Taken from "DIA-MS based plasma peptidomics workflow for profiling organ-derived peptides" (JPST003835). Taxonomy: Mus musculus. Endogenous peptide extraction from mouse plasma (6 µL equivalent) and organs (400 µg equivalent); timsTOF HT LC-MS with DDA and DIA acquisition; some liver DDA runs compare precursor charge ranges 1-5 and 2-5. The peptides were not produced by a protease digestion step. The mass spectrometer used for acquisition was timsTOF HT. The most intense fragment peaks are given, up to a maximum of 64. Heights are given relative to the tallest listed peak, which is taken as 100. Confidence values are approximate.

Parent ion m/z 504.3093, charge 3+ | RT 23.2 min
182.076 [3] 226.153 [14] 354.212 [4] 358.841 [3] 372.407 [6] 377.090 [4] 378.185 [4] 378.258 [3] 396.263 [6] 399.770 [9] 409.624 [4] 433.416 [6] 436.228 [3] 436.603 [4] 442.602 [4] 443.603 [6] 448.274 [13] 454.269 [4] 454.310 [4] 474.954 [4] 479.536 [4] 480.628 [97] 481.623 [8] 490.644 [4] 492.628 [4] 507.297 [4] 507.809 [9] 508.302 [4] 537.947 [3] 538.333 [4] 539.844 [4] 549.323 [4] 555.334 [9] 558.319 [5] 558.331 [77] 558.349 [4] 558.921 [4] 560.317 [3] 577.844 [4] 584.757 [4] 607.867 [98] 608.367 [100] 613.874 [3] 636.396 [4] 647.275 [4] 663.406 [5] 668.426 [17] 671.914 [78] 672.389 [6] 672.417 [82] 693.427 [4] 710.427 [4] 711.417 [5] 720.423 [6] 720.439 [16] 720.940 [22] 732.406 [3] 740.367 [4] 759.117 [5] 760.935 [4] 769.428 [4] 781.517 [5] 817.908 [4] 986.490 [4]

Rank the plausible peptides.
1) APKVTSELLRQLR | firm, 99%

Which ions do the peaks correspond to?
y(6)++ 399.770 | y(8)++ 507.809 | y(9)++ 558.331 | y(10)++ 607.867 | y(11)++ 671.914 | y(12)++ 720.439 | y(12)+++ 480.628 | b(4) 396.263 | y(4)-NH3 555.334 | y(5)-NH3 668.426 | y(9)-H2O++ 549.323 | y(11)-NH3++ 663.406 | y(10)++ 13C 608.367 | y(11)++ 13C 672.417 | y(12)++ 13C 720.940